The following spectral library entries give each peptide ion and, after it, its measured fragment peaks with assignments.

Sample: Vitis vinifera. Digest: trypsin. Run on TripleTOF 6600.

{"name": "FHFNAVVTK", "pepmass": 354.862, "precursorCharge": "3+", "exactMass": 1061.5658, "peaks": {"120.080": [449, "immonium F"], "129.101": [750, "y1-H2O"], "130.084": [533, "y1-NH3"], "147.113": [2379, "y1"], "173.122": 289, "174.118": [647, "y3^2"], "201.124": [463, "internal VT"], "223.654": [490, "y4^2"], "230.150": [416, "y2-H2O"], "248.161": [3423, "y2"], "268.107": 316, "273.629": [156, "b4^2"], "285.136": [1130, "b2"], "286.634": 721, "295.147": 680, "295.653": 157, "300.634": [268, "b5-NH3^2"], "309.142": 412, "309.148": [583, "b5^2"], "329.224": [200, "y3-H2O"], "336.168": 2268, "344.683": 573, "347.229": [10000, "y3"], "348.228": [1292, "y3 13C"], "348.237": [1342, "y3 13C"], "358.677": [790, "b6^2"], "427.170": 317, "432.200": [384, "b3"], "446.295": [1991, "y4"], "470.212": [274, "internal HFNA"], "498.213": 275, "517.604": 157, "546.247": [1674, "b4"], "589.286": [466, "a5"], "600.251": [274, "b5-NH3"], "600.277": 207, "617.284": [6216, "b5"], "619.278": 279, "699.327": [293, "b6-NH3"], "716.353": [550, "b6"]}}
Chance of being right: 99%

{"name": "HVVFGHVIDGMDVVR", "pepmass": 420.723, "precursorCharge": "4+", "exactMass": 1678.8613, "peaks": {"104.052": [1899, "immonium M"], "110.069": [2676, "immonium H"], "164.120": 700, "175.116": [700, "y1"], "187.106": 1899, "201.119": 700, "209.144": [700, "a2"], "237.137": [1300, "b2"], "240.133": 100, "242.191": 700, "257.155": [700, "y2-NH3"], "274.191": [5698, "y2"], "275.187": 1300, "314.164": 700, "339.183": [2500, "b6^2"], "373.263": [5576, "y3"], "388.709": [1300, "b7^2"], "402.204": 100, "448.282": 700, "470.287": [100, "y4-H2O"], "488.273": 7075, "488.287": [10000, "y4"], "502.767": [1899, "b9^2"], "531.284": [8823, "b10^2"], "531.773": 1899, "540.287": [700, "b5"], "567.263": 700, "596.789": [700, "b11^2"], "619.357": 700, "654.316": [1300, "b12^2"], "654.790": 100, "677.355": [700, "b6"], "768.354": 100, "776.586": 700, "825.440": 700}}
Chance of being right: 99%

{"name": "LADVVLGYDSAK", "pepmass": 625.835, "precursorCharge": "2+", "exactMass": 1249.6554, "peaks": {"129.102": [2922, "y1-H2O"], "136.074": [1573, "immonium Y"], "142.085": 1573, "157.137": [4270, "a2"], "186.358": 3147, "248.134": 1573, "277.161": 1573, "286.143": [1573, "internal ADV"], "299.106": 1573, "300.165": [10000, "b3"], "305.179": [1573, "y3"], "308.982": 1573, "314.170": [1573, "internal DVV"], "371.225": [5620, "a4"], "399.222": [2922, "b4"], "404.182": 1573, "404.223": 2922, "517.287": 1573, "517.321": 1573, "536.260": 1573, "572.229": 1573, "583.281": [1573, "y5"], "590.303": 1573, "628.356": 1573, "632.232": 1573, "640.291": [5620, "y6"], "640.312": 2922, "645.379": 1573, "753.352": 4270, "753.396": [5620, "y7"], "761.368": 1573, "787.401": 1573, "807.881": 1573, "816.401": 2922, "852.427": 4270, "852.464": [2922, "y8"], "853.450": 1573, "887.396": 1573, "917.449": 1573, "1066.531": [5620, "y10"]}}
Chance of being right: 99%